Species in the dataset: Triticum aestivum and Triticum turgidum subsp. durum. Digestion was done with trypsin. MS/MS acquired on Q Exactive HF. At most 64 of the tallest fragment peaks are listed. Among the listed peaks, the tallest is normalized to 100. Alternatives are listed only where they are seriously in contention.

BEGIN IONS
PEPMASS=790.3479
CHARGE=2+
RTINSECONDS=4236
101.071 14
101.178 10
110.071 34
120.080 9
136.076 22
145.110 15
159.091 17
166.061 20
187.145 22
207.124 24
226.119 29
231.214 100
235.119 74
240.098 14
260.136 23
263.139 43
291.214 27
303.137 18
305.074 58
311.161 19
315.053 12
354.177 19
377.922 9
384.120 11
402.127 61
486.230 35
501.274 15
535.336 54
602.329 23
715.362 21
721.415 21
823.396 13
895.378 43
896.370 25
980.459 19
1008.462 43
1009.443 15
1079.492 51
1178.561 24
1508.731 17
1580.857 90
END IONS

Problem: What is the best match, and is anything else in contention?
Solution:
- (+144.10)-DTLQSC(+45.99)GLAVPHC(+45.99), probability 99%

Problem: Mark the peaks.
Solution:
mz,ion
101.071,immonium Q
110.071,immonium H
145.110,cleaved tag
260.136,b1
305.074,y2
402.127,y3
602.329,b4
895.378,b7
1008.462,b8
1079.492,b9
1178.561,b10